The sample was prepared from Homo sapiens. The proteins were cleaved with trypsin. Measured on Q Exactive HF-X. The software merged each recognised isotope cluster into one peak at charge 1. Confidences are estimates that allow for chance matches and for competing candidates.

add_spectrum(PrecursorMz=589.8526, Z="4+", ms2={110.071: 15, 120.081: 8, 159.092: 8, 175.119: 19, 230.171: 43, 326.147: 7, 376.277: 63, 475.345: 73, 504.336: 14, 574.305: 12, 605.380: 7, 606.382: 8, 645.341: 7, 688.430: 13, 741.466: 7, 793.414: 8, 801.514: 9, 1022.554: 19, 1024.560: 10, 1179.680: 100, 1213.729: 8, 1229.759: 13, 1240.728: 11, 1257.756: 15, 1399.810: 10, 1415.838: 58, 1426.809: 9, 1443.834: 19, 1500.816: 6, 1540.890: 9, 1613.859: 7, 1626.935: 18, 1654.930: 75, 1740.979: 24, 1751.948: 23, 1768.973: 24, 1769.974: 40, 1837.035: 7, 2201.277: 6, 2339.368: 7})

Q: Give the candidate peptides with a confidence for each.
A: (+229.16)-QRPGK(+229.16)MTWPNNIVK(+229.16)
Reliability: 0.99
Not ruled out: none close

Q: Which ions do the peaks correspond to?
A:
159.092  W immonium
230.171  whole tag
326.147  internal PNN
376.277  y1
475.345  y2
504.336  b5-H2O^2
1229.759  a7
1240.728  b7-NH3
1257.756  b7
1415.838  a8
1426.809  b8-NH3
1443.834  b8
1540.890  b9
1626.935  a10
1654.930  b10
1740.979  a11
1751.948  b11-NH3
1768.973  b11
1769.974  b11 isotope

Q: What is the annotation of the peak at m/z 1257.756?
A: m/z 1257.756 = b7; the first 7 residues (QRPGKMT), charge 1+.

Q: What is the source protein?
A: Set1/Ash2 histone methyltransferase complex subunit ASH2 (ASH2L, Q9UBL3), residues 212 to 225.